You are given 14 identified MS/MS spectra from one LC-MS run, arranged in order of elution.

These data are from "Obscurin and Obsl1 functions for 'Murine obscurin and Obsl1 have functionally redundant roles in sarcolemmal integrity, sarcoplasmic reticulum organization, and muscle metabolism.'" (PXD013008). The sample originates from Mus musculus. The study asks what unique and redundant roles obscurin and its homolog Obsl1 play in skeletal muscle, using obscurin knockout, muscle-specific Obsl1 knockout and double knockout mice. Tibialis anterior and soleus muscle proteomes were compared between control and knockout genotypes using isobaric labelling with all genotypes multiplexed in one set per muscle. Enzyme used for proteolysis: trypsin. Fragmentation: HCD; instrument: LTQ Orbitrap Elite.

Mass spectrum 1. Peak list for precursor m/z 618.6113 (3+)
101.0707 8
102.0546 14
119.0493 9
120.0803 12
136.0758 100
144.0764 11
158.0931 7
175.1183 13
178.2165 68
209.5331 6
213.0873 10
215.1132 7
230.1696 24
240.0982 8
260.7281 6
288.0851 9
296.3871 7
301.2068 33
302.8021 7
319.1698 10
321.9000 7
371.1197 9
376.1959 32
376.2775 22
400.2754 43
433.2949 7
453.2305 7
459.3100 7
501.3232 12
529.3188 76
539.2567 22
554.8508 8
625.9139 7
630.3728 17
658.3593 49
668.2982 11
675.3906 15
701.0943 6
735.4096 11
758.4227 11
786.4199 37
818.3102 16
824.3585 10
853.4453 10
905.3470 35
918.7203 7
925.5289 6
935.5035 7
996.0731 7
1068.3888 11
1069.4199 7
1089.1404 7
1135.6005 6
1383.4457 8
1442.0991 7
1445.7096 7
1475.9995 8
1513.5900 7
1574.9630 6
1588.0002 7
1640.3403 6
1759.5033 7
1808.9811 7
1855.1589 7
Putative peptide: (+42.01)-K(+229.16)EADANPSC(+57.02)AGM(+15.99)C(+57.02)R 90%
Chemical formula: C69[13C]4H121N22[15N]O27S3 | Mass error: +2.8 ppm | Intensity explained: 25% | Backbone bonds with an ion: 4 of 13
Marked peaks:
m/z 102.0546: Imm-E
m/z 158.0931: y1-NH3
m/z 175.1183: y1
m/z 230.1696: whole tag
m/z 400.2754: b1
m/z 501.3232: a2
m/z 529.3188: b2
m/z 758.4227: a5
m/z 786.4199: b5
m/z 1068.3888: y9

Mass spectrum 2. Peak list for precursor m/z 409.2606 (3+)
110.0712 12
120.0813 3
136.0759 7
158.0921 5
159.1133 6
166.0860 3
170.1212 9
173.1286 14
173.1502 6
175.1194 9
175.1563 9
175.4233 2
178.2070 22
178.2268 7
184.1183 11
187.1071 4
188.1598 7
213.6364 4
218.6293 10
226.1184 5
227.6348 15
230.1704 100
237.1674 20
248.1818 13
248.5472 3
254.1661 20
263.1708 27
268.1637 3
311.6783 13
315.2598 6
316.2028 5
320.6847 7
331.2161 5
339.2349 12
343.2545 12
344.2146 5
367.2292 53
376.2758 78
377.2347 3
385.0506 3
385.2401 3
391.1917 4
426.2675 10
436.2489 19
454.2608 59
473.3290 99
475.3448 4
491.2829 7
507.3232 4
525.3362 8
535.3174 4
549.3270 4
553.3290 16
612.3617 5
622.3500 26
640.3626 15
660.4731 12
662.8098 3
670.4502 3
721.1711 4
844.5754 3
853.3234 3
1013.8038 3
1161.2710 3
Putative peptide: (+229.16)-HSVSLPK(+229.16) 99%
Chemical formula: C50[13C]8H98N12[15N]2O14 | Mass error: +0.3 ppm | Intensity explained: 68% | Backbone bonds with an ion: 6 of 6
Marked peaks:
m/z 110.0712: Imm-H
m/z 159.1133: internal SV-CO
m/z 184.1183: b1²⁺
m/z 187.1071: internal SV
m/z 218.6293: b2-H2O²⁺
m/z 227.6348: b2²⁺
m/z 230.1704: whole tag
m/z 237.1674: y2²⁺
m/z 268.1637: b3-H2O²⁺
m/z 311.6783: b4-H2O²⁺
m/z 320.6847: b4²⁺
m/z 339.2349: a1
m/z 367.2292: b1
m/z 376.2758: y1
m/z 426.2675: a2
m/z 436.2489: b2-H2O
m/z 454.2608: b2
m/z 473.3290: y2
m/z 525.3362: a3
m/z 535.3174: b3-H2O
m/z 553.3290: b3
m/z 622.3500: b4-H2O
m/z 640.3626: b4

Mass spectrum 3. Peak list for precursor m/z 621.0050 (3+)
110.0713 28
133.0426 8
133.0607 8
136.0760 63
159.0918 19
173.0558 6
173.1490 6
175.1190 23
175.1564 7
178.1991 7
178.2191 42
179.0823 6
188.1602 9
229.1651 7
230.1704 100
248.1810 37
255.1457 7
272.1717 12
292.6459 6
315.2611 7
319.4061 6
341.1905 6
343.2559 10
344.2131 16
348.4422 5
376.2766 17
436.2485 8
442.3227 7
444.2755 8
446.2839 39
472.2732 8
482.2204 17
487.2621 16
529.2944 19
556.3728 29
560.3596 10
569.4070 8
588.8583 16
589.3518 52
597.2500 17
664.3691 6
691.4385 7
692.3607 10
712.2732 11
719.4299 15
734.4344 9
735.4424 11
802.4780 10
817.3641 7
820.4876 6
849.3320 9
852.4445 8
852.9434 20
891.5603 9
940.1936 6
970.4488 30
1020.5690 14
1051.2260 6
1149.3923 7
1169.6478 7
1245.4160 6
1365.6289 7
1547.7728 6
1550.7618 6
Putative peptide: (+229.16)-NQGYYDYVK(+229.16)PR 99%
Chemical formula: C80[13C]8H131N19[15N]2O23 | Mass error: -0.2 ppm | Intensity explained: 37% | Backbone bonds with an ion: 7 of 10
Marked peaks:
m/z 136.0760: Imm-Y
m/z 175.1190: y1
m/z 230.1704: whole tag
m/z 255.1457: y2-NH3
m/z 272.1717: y2
m/z 344.2131: b1
m/z 444.2755: a2
m/z 446.2839: y5²⁺
m/z 472.2732: b2
m/z 529.2944: b3
m/z 692.3607: b4
m/z 891.5603: y5
m/z 970.4488: b6
m/z 1169.6478: y7

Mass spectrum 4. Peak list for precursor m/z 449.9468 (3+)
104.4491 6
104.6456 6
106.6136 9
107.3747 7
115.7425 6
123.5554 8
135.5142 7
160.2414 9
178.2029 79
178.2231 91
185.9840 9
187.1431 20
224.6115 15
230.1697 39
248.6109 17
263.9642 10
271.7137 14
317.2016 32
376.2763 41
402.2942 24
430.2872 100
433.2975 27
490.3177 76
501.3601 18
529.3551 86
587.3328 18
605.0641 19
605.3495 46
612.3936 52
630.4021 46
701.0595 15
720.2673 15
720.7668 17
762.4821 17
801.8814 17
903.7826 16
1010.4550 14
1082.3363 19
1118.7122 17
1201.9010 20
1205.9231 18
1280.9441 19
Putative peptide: (+229.16)-SLVTLDGGK(+229.16) 99%
Chemical formula: C54[13C]8H108N12[15N]2O18 | Mass error: +0.8 ppm | Intensity explained: 53% | Backbone bonds with an ion: 8 of 8
Marked peaks:
m/z 230.1697: whole tag
m/z 317.2016: b1
m/z 376.2763: y1
m/z 402.2942: a2
m/z 430.2872: b2
m/z 433.2975: y2
m/z 490.3177: y3
m/z 501.3601: a3
m/z 529.3551: b3
m/z 587.3328: y4-H2O
m/z 605.3495: y4
m/z 612.3936: b4-H2O
m/z 630.4021: b4

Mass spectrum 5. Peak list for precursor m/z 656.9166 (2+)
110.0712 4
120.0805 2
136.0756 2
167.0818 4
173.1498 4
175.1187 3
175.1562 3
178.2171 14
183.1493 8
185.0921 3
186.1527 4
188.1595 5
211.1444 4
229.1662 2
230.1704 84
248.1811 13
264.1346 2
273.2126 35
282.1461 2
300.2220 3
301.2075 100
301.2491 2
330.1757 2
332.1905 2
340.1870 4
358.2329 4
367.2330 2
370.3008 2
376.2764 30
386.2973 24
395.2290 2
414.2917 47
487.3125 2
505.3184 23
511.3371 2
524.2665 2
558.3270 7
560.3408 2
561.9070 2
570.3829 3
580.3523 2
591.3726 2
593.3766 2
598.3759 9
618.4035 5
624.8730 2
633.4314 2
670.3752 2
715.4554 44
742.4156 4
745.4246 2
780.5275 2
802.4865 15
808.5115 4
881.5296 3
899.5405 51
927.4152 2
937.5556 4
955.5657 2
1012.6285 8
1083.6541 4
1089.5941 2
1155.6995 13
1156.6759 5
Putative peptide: (+229.16)-ALPSPIEK(+229.16) 99%
Chemical formula: C55[13C]8H107N11[15N]2O16 | Mass error: +1.4 ppm | Intensity explained: 80% | Backbone bonds with an ion: 7 of 7
Marked peaks:
m/z 167.0818: internal PS-H2O
m/z 183.1493: internal LP-CO
m/z 185.0921: internal PS
m/z 211.1444: internal LP
m/z 230.1704: whole tag
m/z 264.1346: internal PSP-H2O
m/z 273.2126: a1
m/z 282.1461: internal PSP
m/z 301.2075: b1
m/z 340.1870: internal PIE
m/z 358.2329: y4²⁺
m/z 376.2764: y1
m/z 386.2973: a2
m/z 395.2290: internal LPSP
m/z 414.2917: b2
m/z 487.3125: y2-H2O
m/z 505.3184: y2
m/z 570.3829: a4
m/z 598.3759: b4
m/z 618.4035: y3
m/z 715.4554: y4
m/z 802.4865: y5
m/z 808.5115: b6
m/z 881.5296: y6-H2O
m/z 899.5405: y6
m/z 937.5556: b7
m/z 1012.6285: y7

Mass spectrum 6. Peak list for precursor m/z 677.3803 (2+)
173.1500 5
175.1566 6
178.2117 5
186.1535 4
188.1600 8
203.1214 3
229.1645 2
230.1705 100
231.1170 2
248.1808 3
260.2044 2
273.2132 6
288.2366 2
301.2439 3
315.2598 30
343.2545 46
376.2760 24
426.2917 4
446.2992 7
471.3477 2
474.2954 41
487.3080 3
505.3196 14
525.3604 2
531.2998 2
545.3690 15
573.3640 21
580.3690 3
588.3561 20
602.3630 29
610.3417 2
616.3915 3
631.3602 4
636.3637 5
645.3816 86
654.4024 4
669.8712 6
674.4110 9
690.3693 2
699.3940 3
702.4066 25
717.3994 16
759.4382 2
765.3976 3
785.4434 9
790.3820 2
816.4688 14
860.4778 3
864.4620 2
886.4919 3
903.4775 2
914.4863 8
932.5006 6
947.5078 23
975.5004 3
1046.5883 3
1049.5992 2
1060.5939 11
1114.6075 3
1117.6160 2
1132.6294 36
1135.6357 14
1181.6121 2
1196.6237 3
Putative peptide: (+229.16)-LMVEM(+15.99)EK(+229.16) 99%
Chemical formula: C53[13C]8H106N10[15N]2O17S2 | Mass error: +0.8 ppm | Intensity explained: 70% | Backbone bonds with an ion: 6 of 6
Marked peaks:
m/z 230.1705: whole tag
m/z 315.2598: a1
m/z 343.2545: b1
m/z 376.2760: y1
m/z 446.2992: a2
m/z 474.2954: b2
m/z 487.3080: y2-H2O
m/z 505.3196: y2
m/z 545.3690: a3
m/z 573.3640: b3
m/z 588.3561: y3-CH4SO
m/z 645.3816: parent-CH4SO²⁺
m/z 674.4110: a4
m/z 702.4066: b4
m/z 717.3994: y4-CH4SO
m/z 785.4434: b5-CH4SO
m/z 816.4688: y5-CH4SO
m/z 914.4863: b6-CH4SO
m/z 947.5078: y6-CH4SO

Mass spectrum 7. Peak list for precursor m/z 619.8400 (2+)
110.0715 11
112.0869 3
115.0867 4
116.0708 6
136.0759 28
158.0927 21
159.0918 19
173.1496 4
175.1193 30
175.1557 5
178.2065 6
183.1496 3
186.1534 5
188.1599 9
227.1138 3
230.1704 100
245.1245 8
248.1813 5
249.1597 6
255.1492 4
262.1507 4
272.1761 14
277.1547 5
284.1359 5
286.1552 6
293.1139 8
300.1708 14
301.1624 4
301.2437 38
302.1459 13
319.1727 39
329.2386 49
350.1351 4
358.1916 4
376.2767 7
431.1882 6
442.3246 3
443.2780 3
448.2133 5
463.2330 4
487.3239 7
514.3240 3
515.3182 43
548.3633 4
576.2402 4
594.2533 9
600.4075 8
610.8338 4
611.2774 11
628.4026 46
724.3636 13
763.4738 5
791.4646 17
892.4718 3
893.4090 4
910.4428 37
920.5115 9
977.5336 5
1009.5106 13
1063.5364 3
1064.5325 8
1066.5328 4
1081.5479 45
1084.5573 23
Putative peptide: (+229.16)-VWLYEGSR 99%
Chemical formula: C55[13C]4H88N13[15N]O15 | Mass error: -0.3 ppm | Intensity explained: 76% | Backbone bonds with an ion: 7 of 7
Marked peaks:
m/z 112.0869: Imm-R-NH3
m/z 136.0759: Imm-Y
m/z 158.0927: y1-NH3
m/z 159.0918: Imm-W
m/z 175.1193: y1
m/z 230.1704: whole tag
m/z 245.1245: y2-NH3
m/z 249.1597: internal LY-CO
m/z 262.1507: y2
m/z 272.1761: internal WL-CO
m/z 277.1547: internal LY
m/z 293.1139: internal YE
m/z 300.1708: internal WL
m/z 301.1624: y3-H2O
m/z 301.2437: a1
m/z 302.1459: y3-NH3
m/z 319.1727: y3
m/z 329.2386: b1
m/z 350.1351: internal YEG
m/z 431.1882: y4-NH3
m/z 448.2133: y4
m/z 463.2330: internal WLY
m/z 487.3239: a2
m/z 515.3182: b2
m/z 594.2533: y5-NH3
m/z 600.4075: a3
m/z 610.8338: parent-H2O²⁺
m/z 611.2774: y5
m/z 628.4026: b3
m/z 724.3636: y6
m/z 763.4738: a4
m/z 791.4646: b4
m/z 893.4090: y7-NH3
m/z 910.4428: y7
m/z 920.5115: b5
m/z 977.5336: b6

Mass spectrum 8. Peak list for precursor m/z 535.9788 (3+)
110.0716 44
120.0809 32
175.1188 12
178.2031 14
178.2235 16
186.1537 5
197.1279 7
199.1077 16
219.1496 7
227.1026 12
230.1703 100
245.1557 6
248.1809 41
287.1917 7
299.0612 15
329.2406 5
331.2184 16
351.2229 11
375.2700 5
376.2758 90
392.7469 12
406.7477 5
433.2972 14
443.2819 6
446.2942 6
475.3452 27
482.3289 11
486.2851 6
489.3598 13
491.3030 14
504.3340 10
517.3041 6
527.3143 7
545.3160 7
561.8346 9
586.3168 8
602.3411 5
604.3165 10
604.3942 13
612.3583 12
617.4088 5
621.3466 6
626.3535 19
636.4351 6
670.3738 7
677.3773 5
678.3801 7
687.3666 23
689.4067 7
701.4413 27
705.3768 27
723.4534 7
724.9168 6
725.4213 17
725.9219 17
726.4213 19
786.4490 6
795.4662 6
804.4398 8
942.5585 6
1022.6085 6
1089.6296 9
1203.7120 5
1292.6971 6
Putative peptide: (+229.16)-TWSTVTPEVK(+229.16) 99%
Chemical formula: C68[13C]8H122N14[15N]2O21 | Mass error: -2.1 ppm | Intensity explained: 42% | Backbone bonds with an ion: 8 of 9
Marked peaks:
m/z 230.1703: whole tag
m/z 331.2184: b1
m/z 351.2229: y4²⁺
m/z 376.2758: y1
m/z 392.7469: y5-H2O²⁺
m/z 475.3452: y2
m/z 517.3041: b2
m/z 545.3160: y8²⁺
m/z 586.3168: b3-H2O
m/z 604.3942: y3
m/z 677.3773: a4
m/z 687.3666: b4-H2O
m/z 701.4413: y4
m/z 705.3768: b4
m/z 804.4398: b5
m/z 1089.6296: y8

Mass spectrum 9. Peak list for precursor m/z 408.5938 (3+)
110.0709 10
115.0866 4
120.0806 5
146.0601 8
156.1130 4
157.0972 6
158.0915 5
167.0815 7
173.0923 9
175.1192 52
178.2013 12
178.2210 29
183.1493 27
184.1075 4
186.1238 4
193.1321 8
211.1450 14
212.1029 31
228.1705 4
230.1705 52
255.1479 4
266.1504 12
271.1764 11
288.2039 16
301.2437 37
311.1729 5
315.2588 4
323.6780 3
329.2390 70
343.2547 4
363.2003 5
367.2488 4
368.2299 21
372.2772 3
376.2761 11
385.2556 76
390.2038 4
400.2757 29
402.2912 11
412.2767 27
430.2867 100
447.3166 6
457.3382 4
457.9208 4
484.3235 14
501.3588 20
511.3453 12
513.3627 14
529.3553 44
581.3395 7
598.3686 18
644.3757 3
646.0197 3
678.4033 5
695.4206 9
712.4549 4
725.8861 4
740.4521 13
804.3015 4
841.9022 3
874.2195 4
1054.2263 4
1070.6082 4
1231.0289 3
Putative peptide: (+229.16)-VTVPNVPIR 99%
Chemical formula: C53[13C]4H99N14[15N]O14 | Mass error: -0.4 ppm | Intensity explained: 74% | Backbone bonds with an ion: 8 of 8
Marked peaks:
m/z 158.0915: y1-NH3
m/z 175.1192: y1
m/z 183.1493: internal PI-CO
m/z 184.1075: internal PN-CO
m/z 193.1321: y3²⁺
m/z 211.1450: internal PI
m/z 212.1029: internal PN
m/z 230.1705: whole tag
m/z 271.1764: y2-NH3
m/z 288.2039: y2
m/z 301.2437: a1
m/z 311.1729: internal VPN
m/z 329.2390: b1
m/z 368.2299: y3-NH3
m/z 385.2556: y3
m/z 402.2912: a2
m/z 412.2767: b2-H2O
m/z 430.2867: b2
m/z 484.3235: y4
m/z 501.3588: a3
m/z 511.3453: b3-H2O
m/z 529.3553: b3
m/z 581.3395: y5-NH3
m/z 598.3686: y5
m/z 695.4206: y6
m/z 712.4549: a5
m/z 740.4521: b5

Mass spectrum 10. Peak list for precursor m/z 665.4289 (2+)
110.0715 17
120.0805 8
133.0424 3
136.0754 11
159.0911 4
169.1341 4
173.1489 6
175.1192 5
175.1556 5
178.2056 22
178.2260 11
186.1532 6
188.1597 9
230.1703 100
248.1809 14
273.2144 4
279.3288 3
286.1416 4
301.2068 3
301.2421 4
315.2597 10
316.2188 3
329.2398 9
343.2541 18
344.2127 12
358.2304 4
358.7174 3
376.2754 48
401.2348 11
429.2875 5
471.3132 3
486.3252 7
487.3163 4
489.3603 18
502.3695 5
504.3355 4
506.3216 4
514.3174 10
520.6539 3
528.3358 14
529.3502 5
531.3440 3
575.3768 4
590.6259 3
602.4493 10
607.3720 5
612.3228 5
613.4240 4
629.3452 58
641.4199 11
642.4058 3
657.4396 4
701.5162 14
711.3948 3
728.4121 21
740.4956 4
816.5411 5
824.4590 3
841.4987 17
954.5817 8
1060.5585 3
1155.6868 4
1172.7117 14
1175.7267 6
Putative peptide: (+229.16)-NGLDVLLK(+229.16) 99%
Chemical formula: C55[13C]8H110N12[15N]2O16 | Mass error: -0.1 ppm | Intensity explained: 53% | Backbone bonds with an ion: 7 of 7
Marked peaks:
m/z 230.1703: whole tag
m/z 286.1416: internal GLD
m/z 316.2188: a1
m/z 344.2127: b1
m/z 376.2754: y1
m/z 401.2348: b2
m/z 486.3252: a3
m/z 489.3603: y2
m/z 514.3174: b3
m/z 602.4493: y3
m/z 612.3228: b4-NH3
m/z 629.3452: b4
m/z 701.5162: y4
m/z 728.4121: b5
m/z 816.5411: y5
m/z 841.4987: b6
m/z 954.5817: b7

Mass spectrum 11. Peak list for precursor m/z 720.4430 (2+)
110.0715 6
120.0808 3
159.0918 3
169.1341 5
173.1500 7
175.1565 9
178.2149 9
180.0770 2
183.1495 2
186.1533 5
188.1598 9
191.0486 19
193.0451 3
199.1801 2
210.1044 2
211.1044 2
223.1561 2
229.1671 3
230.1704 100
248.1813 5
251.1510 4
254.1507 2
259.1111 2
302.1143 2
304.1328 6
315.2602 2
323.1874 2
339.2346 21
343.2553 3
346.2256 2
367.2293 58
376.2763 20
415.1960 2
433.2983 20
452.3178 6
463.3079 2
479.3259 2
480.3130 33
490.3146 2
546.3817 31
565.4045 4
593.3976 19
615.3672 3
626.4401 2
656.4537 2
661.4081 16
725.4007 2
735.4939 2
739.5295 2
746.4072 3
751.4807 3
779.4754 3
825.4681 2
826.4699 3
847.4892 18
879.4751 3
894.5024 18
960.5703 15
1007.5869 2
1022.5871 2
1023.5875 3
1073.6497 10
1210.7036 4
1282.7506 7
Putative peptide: (+229.16)-HLLWDLGK(+229.16) 99%
Chemical formula: C63[13C]8H112N14[15N]2O15 | Mass error: +0.9 ppm | Intensity explained: 73% | Backbone bonds with an ion: 7 of 7
Marked peaks:
m/z 110.0715: Imm-H
m/z 159.0918: Imm-W
m/z 230.1704: whole tag
m/z 302.1143: internal WD
m/z 339.2346: a1
m/z 367.2293: b1
m/z 376.2763: y1
m/z 415.1960: internal LWD
m/z 433.2983: y2
m/z 452.3178: a2
m/z 480.3130: b2
m/z 546.3817: y3
m/z 565.4045: a3
m/z 593.3976: b3
m/z 661.4081: y4
m/z 751.4807: a4
m/z 779.4754: b4
m/z 847.4892: y5
m/z 894.5024: b5
m/z 960.5703: y6
m/z 1007.5869: b6
m/z 1073.6497: y7

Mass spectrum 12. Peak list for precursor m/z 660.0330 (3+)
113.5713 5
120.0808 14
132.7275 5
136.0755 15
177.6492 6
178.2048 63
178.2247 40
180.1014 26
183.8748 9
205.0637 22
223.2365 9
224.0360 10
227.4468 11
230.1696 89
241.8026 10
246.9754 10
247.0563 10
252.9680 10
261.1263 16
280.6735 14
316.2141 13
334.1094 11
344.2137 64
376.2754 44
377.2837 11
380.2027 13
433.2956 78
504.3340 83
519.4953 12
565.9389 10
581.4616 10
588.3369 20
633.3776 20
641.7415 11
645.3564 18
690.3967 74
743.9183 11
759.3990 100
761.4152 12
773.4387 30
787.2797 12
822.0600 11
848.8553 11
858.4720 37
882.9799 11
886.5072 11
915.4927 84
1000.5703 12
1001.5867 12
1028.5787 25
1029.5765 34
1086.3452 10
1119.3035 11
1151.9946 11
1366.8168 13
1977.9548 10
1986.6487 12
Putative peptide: (+229.16)-NPFGNVGLLM(+15.99)GEAGK(+229.16) 99%
Chemical formula: C82[13C]8H146N20[15N]2O25S | Mass error: +0.6 ppm | Intensity explained: 61% | Backbone bonds with an ion: 12 of 14
Marked peaks:
m/z 120.0808: Imm-F
m/z 205.0637: internal M(+15.99)G
m/z 230.1696: whole tag
m/z 261.1263: internal LM(+15.99)
m/z 316.2141: a1
m/z 334.1094: internal M(+15.99)GE
m/z 344.2137: b1
m/z 376.2754: y1
m/z 433.2956: y2
m/z 504.3340: y3
m/z 588.3369: b3
m/z 633.3776: y4
m/z 645.3564: b4
m/z 690.3967: y5
m/z 759.3990: b5
m/z 773.4387: y6-CH4SO
m/z 858.4720: b6
m/z 915.4927: b7
m/z 1028.5787: b8

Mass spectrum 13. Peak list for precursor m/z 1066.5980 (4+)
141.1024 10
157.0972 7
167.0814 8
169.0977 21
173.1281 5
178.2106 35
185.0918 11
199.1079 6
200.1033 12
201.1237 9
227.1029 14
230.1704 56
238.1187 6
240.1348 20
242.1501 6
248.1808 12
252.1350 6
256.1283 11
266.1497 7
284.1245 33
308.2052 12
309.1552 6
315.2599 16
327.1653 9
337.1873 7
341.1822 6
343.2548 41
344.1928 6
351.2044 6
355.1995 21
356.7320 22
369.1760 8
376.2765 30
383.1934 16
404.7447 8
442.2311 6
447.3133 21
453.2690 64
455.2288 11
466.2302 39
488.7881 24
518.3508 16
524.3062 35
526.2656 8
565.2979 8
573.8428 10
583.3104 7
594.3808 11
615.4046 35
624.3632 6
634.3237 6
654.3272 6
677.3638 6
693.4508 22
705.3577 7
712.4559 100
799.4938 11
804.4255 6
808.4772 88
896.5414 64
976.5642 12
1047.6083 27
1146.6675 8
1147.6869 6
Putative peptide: (+229.16)-LPPGVDPAAVTSALSPEGVLSIQATPASAQAQLPSPPAAK(+229.16) 90%
Chemical formula: C185[13C]8H318N46[15N]2O59 | Mass error: +1.4 ppm | Intensity explained: 76% | Backbone bonds with an ion: 14 of 39
Marked peaks:
m/z 141.1024: internal PA-CO
m/z 157.0972: internal GV
m/z 167.0814: internal SP-H2O
m/z 169.0977: internal PA
m/z 173.1281: internal VT-CO
m/z 185.0918: internal SP
m/z 199.1079: internal TP
m/z 200.1033: internal QA
m/z 201.1237: internal VT
m/z 227.1029: internal PE
m/z 230.1704: whole tag
m/z 238.1187: internal PAS-H2O
m/z 240.1348: internal PAA
m/z 242.1501: internal IQ
m/z 252.1350: internal PPG
m/z 256.1283: internal PAS
m/z 266.1497: internal PPA
m/z 284.1245: internal DPA
m/z 308.2052: y4²⁺
m/z 315.2599: a1
m/z 327.1653: internal PASA
m/z 337.1873: internal PPAA
m/z 341.1822: internal ATPA
m/z 343.2548: b1
m/z 351.2044: internal PPGV
m/z 356.7320: y5²⁺
m/z 369.1760: internal PGVD
m/z 376.2765: y1
m/z 383.1934: internal VDPA
m/z 447.3133: y2
m/z 455.2288: internal PASAQ
m/z 466.2302: internal PPGVD
m/z 518.3508: y3
m/z 526.2656: internal PASAQA
m/z 583.3104: internal PEGVLS
m/z 594.3808: b4
m/z 615.4046: y4
m/z 693.4508: b5
m/z 712.4559: y5
m/z 799.4938: y6
m/z 808.4772: b6
m/z 896.5414: y7
m/z 976.5642: b8
m/z 1047.6083: b9
m/z 1146.6675: b10

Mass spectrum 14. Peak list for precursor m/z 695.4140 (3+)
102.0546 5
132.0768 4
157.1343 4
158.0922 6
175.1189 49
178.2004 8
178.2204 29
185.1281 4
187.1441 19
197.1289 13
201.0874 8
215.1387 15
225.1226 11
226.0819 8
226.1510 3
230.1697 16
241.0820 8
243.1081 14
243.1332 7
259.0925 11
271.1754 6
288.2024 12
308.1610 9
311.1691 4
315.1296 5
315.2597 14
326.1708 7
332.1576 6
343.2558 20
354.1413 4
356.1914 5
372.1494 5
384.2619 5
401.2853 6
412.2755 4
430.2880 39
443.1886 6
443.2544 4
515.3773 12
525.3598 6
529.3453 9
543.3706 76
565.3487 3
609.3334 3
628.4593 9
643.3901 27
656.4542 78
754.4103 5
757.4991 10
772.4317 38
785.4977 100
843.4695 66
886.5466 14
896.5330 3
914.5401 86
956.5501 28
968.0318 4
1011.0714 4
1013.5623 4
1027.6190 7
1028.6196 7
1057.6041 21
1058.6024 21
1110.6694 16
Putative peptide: (+229.16)-LSLLEELTLAENQLLR 99%
Chemical formula: C90[13C]4H163N22[15N]O29 | Mass error: +5.3 ppm | Intensity explained: 90% | Backbone bonds with an ion: 15 of 15
Marked peaks:
m/z 102.0546: Imm-E
m/z 157.1343: internal LA-CO
m/z 158.0922: y1-NH3
m/z 175.1189: y1
m/z 185.1281: internal LA
m/z 187.1441: internal LT-CO
m/z 197.1289: internal LT-H2O
m/z 201.0874: internal AE
m/z 215.1387: internal LT
m/z 225.1226: internal LE-H2O
m/z 230.1697: whole tag
m/z 241.0820: internal EE-H2O
m/z 243.1081: internal NQ
m/z 243.1332: internal LE
m/z 259.0925: internal EE
m/z 271.1754: y2-NH3
m/z 288.2024: y2
m/z 315.1296: internal AEN
m/z 315.2597: a1
m/z 343.2558: b1
m/z 354.1413: internal ENQ-H2O
m/z 356.1914: internal NQL
m/z 372.1494: internal ENQ
m/z 384.2619: y3-NH3
m/z 401.2853: y3
m/z 412.2755: b2-H2O
m/z 430.2880: b2
m/z 443.1886: internal AENQ
m/z 515.3773: a3
m/z 525.3598: b3-H2O
m/z 529.3453: y4
m/z 543.3706: b3
m/z 628.4593: a4
m/z 643.3901: y5
m/z 656.4542: b4
m/z 757.4991: a5
m/z 772.4317: y6
m/z 785.4977: b5
m/z 843.4695: y7
m/z 886.5466: a6
m/z 896.5330: b6-H2O
m/z 914.5401: b6
m/z 956.5501: y8
m/z 1027.6190: b7
m/z 1028.6196: b7 isotope
m/z 1057.6041: y9
m/z 1058.6024: y9 isotope
m/z 1110.6694: b8-H2O